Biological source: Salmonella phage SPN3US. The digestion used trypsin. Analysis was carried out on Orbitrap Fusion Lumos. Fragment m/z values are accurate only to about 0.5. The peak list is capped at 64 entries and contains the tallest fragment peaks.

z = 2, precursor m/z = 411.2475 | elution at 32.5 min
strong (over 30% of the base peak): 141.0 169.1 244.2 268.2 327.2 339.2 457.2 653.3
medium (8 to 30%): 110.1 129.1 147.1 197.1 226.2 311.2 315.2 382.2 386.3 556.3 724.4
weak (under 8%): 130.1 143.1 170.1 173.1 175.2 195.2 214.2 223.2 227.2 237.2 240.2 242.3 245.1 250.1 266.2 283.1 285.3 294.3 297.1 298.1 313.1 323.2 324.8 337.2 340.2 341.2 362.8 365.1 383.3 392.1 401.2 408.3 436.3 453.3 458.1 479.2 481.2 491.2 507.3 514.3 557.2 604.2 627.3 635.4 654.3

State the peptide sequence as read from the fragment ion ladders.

The 2+ precursor at m/z 411.2475 corresponds to a neutral mass of 820.480 Da.

Reading from the C-terminal end, the y series starts at water plus a proton (19.018):
y1 147.1: +128.1 = K/Q
y2 244.2: +97.1 = P
y3 315.2: +71.0 = A
y4 386.3: +71.1 = A
y5 457.2: +70.9 = A
y6 556.3: +99.1 = V
y7 653.3: +97.0 = P
y8 724.4: +71.1 = A
Beyond the last y ion, up to the whole peptide (MH+): 97.1 = P

b ions: N-terminus first, starting mass one proton (1.007):
b2 169.1: +168.1 = a gap consistent with A + P
b3 266.2: +97.1 = P
b4 365.1: +98.9 = V
b5 436.3: +71.2 = A
b6 507.3: +71.0 = A
Remainder from the last b ion to MH+ minus water: 296.2 = an open gap

matched_peptide = PAPVAAAPK; calculated_mass = 820.481 Da. Caveat: nothing in these steps tells K from Q.

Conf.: confident, 99%
Fragment matches: y1 = 147.1, y2 = 244.2, y3 = 315.2, y4 = 386.3, y5 = 457.2, y6 = 556.3, y7 = 653.3, y7++ = 327.2, y8 = 724.4, b2 = 169.1, b3 = 266.2, b4 = 365.1, b5 = 436.3, b6 = 507.3, y1-H2O = 129.1, y2-H2O = 226.2, a2 = 141.0, a4 = 337.2, a6 = 479.2, y5 M+1 = 458.1, y6 M+1 = 557.2, y7 M+1 = 654.3